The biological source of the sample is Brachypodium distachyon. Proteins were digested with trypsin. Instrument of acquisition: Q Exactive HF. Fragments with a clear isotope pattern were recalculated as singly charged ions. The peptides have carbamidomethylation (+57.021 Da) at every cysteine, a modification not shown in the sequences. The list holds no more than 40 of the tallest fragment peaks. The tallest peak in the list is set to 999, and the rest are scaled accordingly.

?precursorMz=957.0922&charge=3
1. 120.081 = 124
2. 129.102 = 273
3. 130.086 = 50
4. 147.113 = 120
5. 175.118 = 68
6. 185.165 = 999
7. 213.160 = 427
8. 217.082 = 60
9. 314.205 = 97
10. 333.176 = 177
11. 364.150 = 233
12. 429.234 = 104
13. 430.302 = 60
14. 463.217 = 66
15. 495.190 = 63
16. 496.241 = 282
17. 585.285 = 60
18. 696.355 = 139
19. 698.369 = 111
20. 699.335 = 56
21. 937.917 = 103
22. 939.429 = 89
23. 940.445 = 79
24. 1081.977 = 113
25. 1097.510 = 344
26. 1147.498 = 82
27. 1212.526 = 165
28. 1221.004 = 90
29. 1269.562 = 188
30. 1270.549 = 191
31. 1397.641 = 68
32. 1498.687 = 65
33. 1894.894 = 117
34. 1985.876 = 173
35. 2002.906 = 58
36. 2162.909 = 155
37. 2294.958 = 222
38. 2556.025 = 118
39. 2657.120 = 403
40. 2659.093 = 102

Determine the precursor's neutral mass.
Multiplying (m/z − 1.00728) by 3 gives a neutral mass of 2868.255 Da.

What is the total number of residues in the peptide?
It has 27 residues.

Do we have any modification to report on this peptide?
Yes, it is modified: deamidation on N16.

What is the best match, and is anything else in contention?
1) VITDFMCQGGDFTKGN[Deamidated]GTGGESIYGEK | confident

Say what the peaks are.
m/z 120.081: immonium F
m/z 129.102: y(1)-H2O
m/z 130.086: y(1)-NH3
m/z 147.113: y(1)
m/z 185.165: a(2)
m/z 213.160: b(2)
m/z 217.082: internal TD
m/z 314.205: b(3)
m/z 333.176: y(3)
m/z 364.150: internal TDF
m/z 429.234: b(4)
m/z 463.217: internal IYGE
m/z 495.190: internal TDFM
m/z 496.241: y(4)
m/z 696.355: y(6)
m/z 699.335: y(14)²⁺
m/z 937.917: y(19)²⁺
m/z 939.429: y(9)
m/z 1081.977: y(21)²⁺
m/z 1097.510: y(11)
m/z 1147.498: y(22)²⁺
m/z 1212.526: y(12)
m/z 1221.004: y(23)²⁺
m/z 1269.562: y(13)
m/z 1397.641: y(14)
m/z 1498.687: y(15)
m/z 1985.876: y(20)-NH3
m/z 2002.906: y(20)
m/z 2162.909: y(21)
m/z 2556.025: y(24)
m/z 2657.120: y(25)